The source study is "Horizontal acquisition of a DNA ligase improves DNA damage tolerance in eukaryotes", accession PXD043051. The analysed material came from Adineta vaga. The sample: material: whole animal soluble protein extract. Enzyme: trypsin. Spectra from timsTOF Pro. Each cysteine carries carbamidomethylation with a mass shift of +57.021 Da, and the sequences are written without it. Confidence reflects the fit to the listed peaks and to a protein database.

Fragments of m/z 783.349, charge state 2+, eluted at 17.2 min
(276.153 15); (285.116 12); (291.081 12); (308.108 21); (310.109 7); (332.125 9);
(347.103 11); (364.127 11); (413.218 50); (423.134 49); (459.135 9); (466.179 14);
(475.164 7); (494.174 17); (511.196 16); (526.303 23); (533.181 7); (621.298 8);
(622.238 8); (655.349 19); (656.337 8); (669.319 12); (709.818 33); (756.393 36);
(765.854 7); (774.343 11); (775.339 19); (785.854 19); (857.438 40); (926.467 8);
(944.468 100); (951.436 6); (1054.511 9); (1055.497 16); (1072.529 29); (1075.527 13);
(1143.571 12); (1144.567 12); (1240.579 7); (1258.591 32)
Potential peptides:
1) FCDAQSTTEIHEK (confidence 0.99)
Mods: only the fixed ones; Formula: C65H100N18O25S; Calculated mass: 1564.6828 Da; Share of listed intensity explained: 78%; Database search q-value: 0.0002; Measured neutral mass: 1564.683 Da; Cleavage: one end was not made by the enzyme
Peak identities: 276.153 -> y2; 308.108 -> b2; 347.103 -> int. CDA; 413.218 -> y3; 423.134 -> b3; 466.179 -> a4; 475.164 -> int. CDAQ; 494.174 -> b4; 526.303 -> y4; 621.298 -> y11-NH3++; 622.238 -> b5; 655.349 -> y5; 709.818 -> y12++; 756.393 -> y6; 774.343 -> parent-H2O++; 857.438 -> y7; 926.467 -> y8-H2O; 944.468 -> y8; 1054.511 -> y9-H2O; 1055.497 -> y9-NH3; 1072.529 -> y9; 1143.571 -> y10; 1144.567 -> y10 iso1; 1240.579 -> y11-H2O; 1258.591 -> y11